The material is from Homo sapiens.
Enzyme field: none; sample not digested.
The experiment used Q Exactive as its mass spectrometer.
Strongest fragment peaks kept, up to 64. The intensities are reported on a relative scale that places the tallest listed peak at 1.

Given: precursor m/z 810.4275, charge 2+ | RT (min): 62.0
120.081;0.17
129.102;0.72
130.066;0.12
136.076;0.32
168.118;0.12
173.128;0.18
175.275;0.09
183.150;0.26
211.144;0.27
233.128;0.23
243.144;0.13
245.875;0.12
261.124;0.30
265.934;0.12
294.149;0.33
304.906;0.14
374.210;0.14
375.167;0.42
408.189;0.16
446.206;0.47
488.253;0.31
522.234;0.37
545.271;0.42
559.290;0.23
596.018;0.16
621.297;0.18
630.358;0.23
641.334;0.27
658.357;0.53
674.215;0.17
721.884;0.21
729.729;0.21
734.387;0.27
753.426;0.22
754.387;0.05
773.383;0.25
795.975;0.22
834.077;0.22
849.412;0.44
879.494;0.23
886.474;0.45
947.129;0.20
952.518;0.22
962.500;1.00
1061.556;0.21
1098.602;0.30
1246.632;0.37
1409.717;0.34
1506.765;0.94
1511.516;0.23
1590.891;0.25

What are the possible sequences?
* IPYNAVLDLVNNKM(ox) (99%)

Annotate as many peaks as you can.
294.149: y2 +KM(ox), 408.189: y3 +N, 522.234: y4 +N, 621.297: y5 +V, 734.387: y6 +L, 849.412: y7 +D, 962.500: y8 +L, 1061.556: y9 +V, 1246.632: y11 +NA, 1409.717: y12 +Y, 1506.765: y13 +P, 211.144: b2 +IP, 374.210: b3 +Y, 488.253: b4 +N, 559.290: b5 +A, 658.357: b6 +V, 886.474: b8 +LD, 1098.602: b10 +LV, 641.334: b6-NH3, 753.426: b7-H2O, 183.150: a2, 630.358: a6, 233.128: PY-CO internal, 243.144: NK internal, 261.124: PY internal, 375.167: PYN internal, 446.206: PYNA internal, 545.271: PYNAV internal, 136.076: immonium Y

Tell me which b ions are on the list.
b2, b3, b4, b5, b6, b8 and b10.

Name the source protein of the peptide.
Sulfhydryl oxidase 2 (QSOX2, Q6ZRP7), residues 389 to 402.

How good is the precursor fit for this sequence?
Error in ppm: +1.0 (calculated m/z 810.4267).

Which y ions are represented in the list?
y2, y3, y4, y5, y6, y7, y8, y9, y11, y12 and y13.